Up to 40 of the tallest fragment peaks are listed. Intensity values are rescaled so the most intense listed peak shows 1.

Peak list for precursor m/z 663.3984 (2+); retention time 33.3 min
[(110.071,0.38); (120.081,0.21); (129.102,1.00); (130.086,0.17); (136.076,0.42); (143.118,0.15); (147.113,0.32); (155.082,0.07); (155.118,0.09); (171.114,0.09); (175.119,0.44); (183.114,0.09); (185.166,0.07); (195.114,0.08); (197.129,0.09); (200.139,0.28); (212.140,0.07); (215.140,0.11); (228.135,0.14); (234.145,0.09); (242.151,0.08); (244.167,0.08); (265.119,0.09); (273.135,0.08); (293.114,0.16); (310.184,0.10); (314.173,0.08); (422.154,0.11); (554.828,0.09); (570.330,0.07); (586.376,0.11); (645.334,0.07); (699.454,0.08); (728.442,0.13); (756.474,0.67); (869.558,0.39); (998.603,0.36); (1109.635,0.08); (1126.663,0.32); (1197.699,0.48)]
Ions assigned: 143.118 (LG-CO internal) | 171.114 (LG internal) | 175.119 (y1) | 183.114 (b2-NH3) | 200.139 (b2) | 228.135 (QV internal) | 242.151 (LQ internal) | 310.184 (b3-H2O) | 314.173 (b6²⁺) | 554.828 (y10-H2O²⁺) | 570.330 (b5) | 586.376 (y5) | 699.454 (y6) | 756.474 (y7) | 869.558 (y8) | 998.603 (y9) | 1109.635 (y10-NH3) | 1126.663 (y10) | 1197.699 (y11)
Peptide candidates:
* KAQELGLQVLAR 0.99
Modifications: none
Error: -0.3 ppm
Intensity explained: 51%
Backbone bonds with an ion: 8 of 11
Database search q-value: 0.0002
Precursor neutral mass: 1324.782 Da
Order taken from the database: Q8-A11

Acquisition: The biological material was derived from Triticum aestivum. GFP-tagged wheat proteins TaRACK1B, TaSGT1 and TaHSP90 were transiently expressed in wheat protoplasts and immunoprecipitated to identify their co-purifying interacting proteins by LC-MS/MS. Each run holds the pull-down of one bait protein. Experimental condition: material: protoplasts; genotype: transient expression of TaSGT1-GFP; treatment: bait TaSGT1-GFP; time: 16 h after transfection; extract: immunoprecipitation eluate. enzyme=trypsin. Note that fragmentation was by HCD.